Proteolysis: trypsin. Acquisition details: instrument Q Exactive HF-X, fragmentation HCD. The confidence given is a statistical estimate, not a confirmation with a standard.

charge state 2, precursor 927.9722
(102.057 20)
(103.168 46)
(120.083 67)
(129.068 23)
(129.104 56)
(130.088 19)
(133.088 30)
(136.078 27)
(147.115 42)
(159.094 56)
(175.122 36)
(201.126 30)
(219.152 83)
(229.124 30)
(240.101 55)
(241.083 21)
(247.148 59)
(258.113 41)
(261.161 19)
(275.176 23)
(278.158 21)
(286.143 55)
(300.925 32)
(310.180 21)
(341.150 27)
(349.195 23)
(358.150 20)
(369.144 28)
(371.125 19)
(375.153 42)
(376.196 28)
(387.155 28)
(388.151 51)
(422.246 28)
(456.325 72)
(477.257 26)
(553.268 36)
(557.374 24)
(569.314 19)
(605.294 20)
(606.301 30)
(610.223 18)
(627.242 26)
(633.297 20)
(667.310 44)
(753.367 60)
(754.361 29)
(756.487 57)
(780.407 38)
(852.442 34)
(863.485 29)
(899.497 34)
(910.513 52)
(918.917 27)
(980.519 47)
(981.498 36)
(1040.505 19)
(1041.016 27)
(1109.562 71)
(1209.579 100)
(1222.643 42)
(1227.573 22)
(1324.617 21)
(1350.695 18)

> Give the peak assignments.
  147.115 y1
  310.180 y2
  553.268 y4
  667.310 y5
  780.407 y6
  980.519 y8
  1109.562 y9
  1222.643 y10
  1350.695 y11
  247.148 b2
  376.196 b3
  633.297 b5
  129.104 y1-H2O
  130.088 y1-NH3
  219.152 a2
  369.144 int EEQ-H2O
  387.155 int EEQ
  102.057 Imm-E
  120.083 Imm-F
  136.078 Imm-Y

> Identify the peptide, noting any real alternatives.
  FVEEQIESLLNQDYK	99%
Apparently also in the isolation window: EQTGNDPMEVFEQAMK [z=2] - b2 258.113, y2 278.158, y3 349.195, y4 477.257, y5 606.301, y6 753.367, y7 852.442, y10 1209.579, y11 1324.617